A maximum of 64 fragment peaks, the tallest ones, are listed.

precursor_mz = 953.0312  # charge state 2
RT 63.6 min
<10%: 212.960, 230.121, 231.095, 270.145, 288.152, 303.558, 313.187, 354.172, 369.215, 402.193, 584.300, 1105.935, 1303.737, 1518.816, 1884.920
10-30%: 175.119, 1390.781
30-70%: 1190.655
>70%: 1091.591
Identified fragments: [(175.119, "y1+ +R"), (1091.591, "y10+"), (1190.655, "y11+ +V"), (1303.737, "y12+ +I"), (1390.781, "y13+ +S"), (1518.816, "y14+ +Q"), (288.152, "b3+ +ISS"), (270.145, "b3-H2O+"), (369.215, "b4-H2O+"), (584.300, "b6-H2O+"), (402.193, "internal SSVQ")]
Ranked matches:
1. ISSVQSIVPALEIANAHR	probable
Modified residues: none
Error: -0.1 ppm
Bond coverage: 7 of 17
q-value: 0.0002
Protein match: 60 kDa heat shock protein, mitochondrial (HSPD1, P31081)
Location: 251-268
Species: Bos taurus

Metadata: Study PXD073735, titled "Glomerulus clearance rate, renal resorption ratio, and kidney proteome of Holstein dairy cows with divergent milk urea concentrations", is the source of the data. The sample derives from Bos taurus. Kidney cortex and medulla powder was lysed, separated by SDS-PAGE, and each lane cut into 10 slices for in-gel trypsin digestion. Peptides were run on EASY-nLC 1200 C18 nanoLC with a Q Exactive HF Orbitrap; slice data merged per animal. Sample conditions: strain: German Holstein; material: kidney cortex and medulla; medium: total mixed ration, 15% crude protein. The peptides result from digestion with trypsin. Data were collected on Q Exactive HF.